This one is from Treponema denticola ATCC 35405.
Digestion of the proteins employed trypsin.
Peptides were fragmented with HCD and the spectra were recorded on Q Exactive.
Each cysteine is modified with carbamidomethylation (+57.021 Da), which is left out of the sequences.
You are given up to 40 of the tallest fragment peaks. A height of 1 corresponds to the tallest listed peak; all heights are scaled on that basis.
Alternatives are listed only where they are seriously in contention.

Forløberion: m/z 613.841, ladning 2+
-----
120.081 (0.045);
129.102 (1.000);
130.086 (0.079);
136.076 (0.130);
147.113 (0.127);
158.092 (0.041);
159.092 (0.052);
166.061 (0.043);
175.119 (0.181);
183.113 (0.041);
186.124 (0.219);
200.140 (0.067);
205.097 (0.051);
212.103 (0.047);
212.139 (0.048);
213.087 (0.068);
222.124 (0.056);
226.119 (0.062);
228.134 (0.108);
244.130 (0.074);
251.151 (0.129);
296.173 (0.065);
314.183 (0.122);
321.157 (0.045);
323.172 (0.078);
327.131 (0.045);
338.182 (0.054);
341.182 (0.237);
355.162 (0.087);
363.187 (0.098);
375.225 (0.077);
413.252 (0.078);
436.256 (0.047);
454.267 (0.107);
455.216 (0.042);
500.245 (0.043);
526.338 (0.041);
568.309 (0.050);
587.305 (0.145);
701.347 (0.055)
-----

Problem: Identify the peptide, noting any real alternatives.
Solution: GKQVINPDKLD - 99%

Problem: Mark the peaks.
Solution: y(3) 375.225, y(5) 587.305, y(6) 701.347, b(2) 186.124, b(3) 314.183, b(4) 413.252, b(5) 526.338, b(3)-18 296.173

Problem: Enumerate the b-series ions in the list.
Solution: b2, b3, b4 and b5.